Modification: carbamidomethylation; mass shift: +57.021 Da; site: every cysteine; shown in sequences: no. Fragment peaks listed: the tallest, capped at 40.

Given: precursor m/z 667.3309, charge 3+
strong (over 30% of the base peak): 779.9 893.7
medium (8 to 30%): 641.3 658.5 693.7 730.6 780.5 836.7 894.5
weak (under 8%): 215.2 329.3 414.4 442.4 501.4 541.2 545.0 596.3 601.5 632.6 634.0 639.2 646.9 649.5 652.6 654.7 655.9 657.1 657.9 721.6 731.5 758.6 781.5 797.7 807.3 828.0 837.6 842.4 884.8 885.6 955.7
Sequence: TLNIVEELSNDHSEIMR, probability 90%
Chemical formula: C83H138N24O31S; Precursor error: +1.4 ppm; Matched intensity: 60%; Backbone bonds with an ion: 7 of 16; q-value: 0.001; Neutral mass: 1998.971 Da; Order not shown by the fragments: T1-L2, N10-R17
Interpreted peaks: b2 at 215.2, b3 at 329.3, b4 at 442.4, y8^2 at 501.4, b5 at 541.2, y9^2 at 545.0, y10^2 at 601.5, y12^2 at 730.6, y13^2 at 779.9, y14^2 at 836.7, y15^2 at 893.7

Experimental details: The sample is from Magallana gigas. The sample: material: gill mitochondria; extract: phosphoprotein-enriched mitochondrial proteins. The peptides come from proteins digested with trypsin. The experiment used CID for fragmentation. Fragment tolerance: 0.5 m/z.